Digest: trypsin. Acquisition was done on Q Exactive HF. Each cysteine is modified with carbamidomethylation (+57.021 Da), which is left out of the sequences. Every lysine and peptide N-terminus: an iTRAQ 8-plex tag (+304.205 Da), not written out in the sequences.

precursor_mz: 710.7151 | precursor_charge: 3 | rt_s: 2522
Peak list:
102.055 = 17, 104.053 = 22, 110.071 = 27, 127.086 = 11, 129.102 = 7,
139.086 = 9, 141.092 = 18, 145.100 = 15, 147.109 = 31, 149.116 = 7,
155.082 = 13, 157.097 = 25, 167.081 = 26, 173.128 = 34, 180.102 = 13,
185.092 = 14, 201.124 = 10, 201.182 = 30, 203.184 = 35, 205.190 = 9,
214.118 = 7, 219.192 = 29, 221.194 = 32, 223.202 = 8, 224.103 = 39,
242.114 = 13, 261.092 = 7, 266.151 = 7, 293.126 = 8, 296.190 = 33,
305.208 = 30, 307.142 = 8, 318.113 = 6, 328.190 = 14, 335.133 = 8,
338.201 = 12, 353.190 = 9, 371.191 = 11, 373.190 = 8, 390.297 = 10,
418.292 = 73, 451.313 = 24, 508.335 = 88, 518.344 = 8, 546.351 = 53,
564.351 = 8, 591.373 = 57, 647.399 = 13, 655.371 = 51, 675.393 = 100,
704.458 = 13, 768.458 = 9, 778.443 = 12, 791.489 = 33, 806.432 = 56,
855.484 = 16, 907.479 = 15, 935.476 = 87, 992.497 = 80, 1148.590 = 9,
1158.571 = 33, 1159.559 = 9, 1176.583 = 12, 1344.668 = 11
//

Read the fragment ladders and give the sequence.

The neutral mass is 2129.123 Da for the 3+ precursor at m/z 710.7151.

The y series is read from the C-terminus and starts from water plus a proton (19.018):
y1 451.313: +432.295 = K(+304.21)
y2 508.335: +57.022 = G
y3 655.371: +147.036 = M(+15.99)
y4 768.458: +113.087 = L/I
y5 855.484: +87.026 = S
Mass difference, last y ion to MH+: 1274.65 = a gap, left open

Start at 1.007 (a proton) and follow the b series from the N-terminus:
b1 418.292: +417.285 = L/I with the terminal +304.21
b2 546.351: +128.059 = Q
b3 675.393: +129.042 = E
b4 806.432: +131.039 = M
b5 935.476: +129.044 = E
b6 992.497: +57.021 = G
b8 1176.583: +184.086 = maybe P + S; order not shown

Between the cleavages of b 1176.583 and y 855.484, by the precursor mass: 99.07 = V

From these steps alone: LQEMEG[gap 184.086]VSLM[Oxidation]GK. Any L could be I.

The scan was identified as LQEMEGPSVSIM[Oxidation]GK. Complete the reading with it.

184.086 Da is PS, whose residues add up to 184.085.
Its calculated mass is 2129.132 Da, and the precursor gives 2129.123.

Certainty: almost certain
Fragment ions: E immonium = 102.055; M immonium = 104.053; GP-CO internal = 127.086; GP internal = 155.082; PS-CO internal = 157.097; PS-H2O internal = 167.081; SI-CO internal = 173.128; PS internal = 185.092; SI internal = 201.124; GPS-H2O internal = 224.103; GPS internal = 242.114; y3-CH4SO++ = 296.190; cleaved tag = 305.208; y3++ = 328.190; PSVS internal = 371.191; a1 = 390.297; b1 = 418.292; y1 = 451.313; y2 = 508.335; b2 = 546.351; y3-CH4SO = 591.373; a3 = 647.399; y3 = 655.371; b3 = 675.393; y4-CH4SO = 704.458; y4 = 768.458; a4 = 778.443; y5-CH4SO = 791.489; b4 = 806.432; y5 = 855.484; a5 = 907.479; b5 = 935.476; b6 = 992.497; a8 = 1148.590; b8-H2O = 1158.571; b8-NH3 = 1159.559; b8 = 1176.583; b10-H2O = 1344.668